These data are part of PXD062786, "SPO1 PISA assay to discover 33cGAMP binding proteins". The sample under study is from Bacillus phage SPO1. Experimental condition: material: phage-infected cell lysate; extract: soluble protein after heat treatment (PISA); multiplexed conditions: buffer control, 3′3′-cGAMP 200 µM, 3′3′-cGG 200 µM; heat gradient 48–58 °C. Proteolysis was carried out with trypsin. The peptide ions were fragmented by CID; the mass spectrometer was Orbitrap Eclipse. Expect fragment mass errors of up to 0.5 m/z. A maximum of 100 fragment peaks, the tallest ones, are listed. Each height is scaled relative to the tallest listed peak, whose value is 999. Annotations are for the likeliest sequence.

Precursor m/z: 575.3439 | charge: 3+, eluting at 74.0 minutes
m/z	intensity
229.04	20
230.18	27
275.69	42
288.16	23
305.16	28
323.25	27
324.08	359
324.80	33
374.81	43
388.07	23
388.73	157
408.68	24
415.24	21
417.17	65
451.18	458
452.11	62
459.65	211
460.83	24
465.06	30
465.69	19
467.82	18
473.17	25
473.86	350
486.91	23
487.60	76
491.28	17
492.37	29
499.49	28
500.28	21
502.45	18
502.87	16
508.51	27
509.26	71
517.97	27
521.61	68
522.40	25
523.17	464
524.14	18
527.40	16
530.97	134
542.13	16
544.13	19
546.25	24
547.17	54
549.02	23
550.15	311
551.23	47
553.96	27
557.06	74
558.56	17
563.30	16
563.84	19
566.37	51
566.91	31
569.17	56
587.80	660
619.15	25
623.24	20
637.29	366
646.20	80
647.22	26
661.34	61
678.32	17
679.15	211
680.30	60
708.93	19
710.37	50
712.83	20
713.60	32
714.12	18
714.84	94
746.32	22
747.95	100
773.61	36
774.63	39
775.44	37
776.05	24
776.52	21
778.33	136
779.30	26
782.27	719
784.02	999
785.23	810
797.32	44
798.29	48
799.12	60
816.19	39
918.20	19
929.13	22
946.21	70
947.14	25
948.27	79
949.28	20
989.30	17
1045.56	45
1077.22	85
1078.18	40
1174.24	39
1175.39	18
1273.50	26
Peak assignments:
- 324.08: b3++
- 388.73: b4++
- 417.17: b5++
- 451.18: y1
- 452.11: y1 iso1
- 473.86: b6++
- 523.17: b7++
- 530.97: y7-NH3++
- 550.15: y2
- 551.23: y2 iso1
- 587.80: b8++
- 619.15: a3
- 637.29: b9++
- 679.15: y3
- 680.30: y3 iso1
- 776.05: b4
- 778.33: y4
- 779.30: y4 iso1
- 946.21: b6
- 947.14: b6 iso1
- 948.27: y6
- 949.28: y6 iso1
- 1077.22: y7
- 1078.18: y7 iso1
- 1273.50: b9
Top candidate: (+304.21)-RADEGIVEVK(+304.21) 0.99
Modifications: a TMTpro tag on the N-terminus and a TMTpro tag on K10 | Molecular formula: C63[13C]14H132N16[15N]4O23 | Bond coverage: 7 of 9